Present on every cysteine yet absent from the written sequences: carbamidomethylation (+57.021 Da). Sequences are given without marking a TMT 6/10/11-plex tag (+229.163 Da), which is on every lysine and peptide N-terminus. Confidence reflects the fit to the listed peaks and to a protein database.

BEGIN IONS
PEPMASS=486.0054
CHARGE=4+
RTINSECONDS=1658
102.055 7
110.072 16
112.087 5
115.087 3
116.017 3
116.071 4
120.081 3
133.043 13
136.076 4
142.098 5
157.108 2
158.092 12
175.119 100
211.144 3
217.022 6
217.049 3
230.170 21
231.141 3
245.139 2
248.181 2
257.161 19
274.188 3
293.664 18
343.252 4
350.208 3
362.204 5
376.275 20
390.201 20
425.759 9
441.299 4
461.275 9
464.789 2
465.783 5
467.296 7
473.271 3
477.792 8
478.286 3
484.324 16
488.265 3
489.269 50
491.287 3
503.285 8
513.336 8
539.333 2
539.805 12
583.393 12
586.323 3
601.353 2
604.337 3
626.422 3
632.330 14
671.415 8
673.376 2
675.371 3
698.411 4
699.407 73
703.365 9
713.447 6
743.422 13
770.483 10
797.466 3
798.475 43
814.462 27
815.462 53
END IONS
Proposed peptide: LCEACPMHSLHK
Estimated confidence: confident
Elemental formula: C77[13C]8H139N21[15N]2O22S3 | Share of listed intensity explained: 21% | Cleavages seen: 11 of 11 | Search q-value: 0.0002 | Order not fixed by the main ion series: none
Ions assigned: 376.28 y1 +K, 513.34 y2 +H, 626.42 y3 +L, 713.45 y4 +S, 425.76 y5^2+ +H, 491.29 y6^2+ +M, 539.81 y7^2+ +P, 343.25 b1 +L, 503.29 b2 +C, 632.33 b3 +E, 703.37 b4 +A, 604.34 a3, 675.37 a4, 102.06 imm. E, 110.07 imm. H, 133.04 imm. C(cam), 230.17 cleaved tag

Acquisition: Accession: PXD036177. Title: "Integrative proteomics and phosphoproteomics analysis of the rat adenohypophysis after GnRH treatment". The sample material stems from Rattus norvegicus. Sample details: material: adenohypophysis; multiplexed conditions: negative control and GnRH (gonadorelin) treated. Proteins were digested with trypsin. MS instrument: Q Exactive HF | fragmentation: HCD.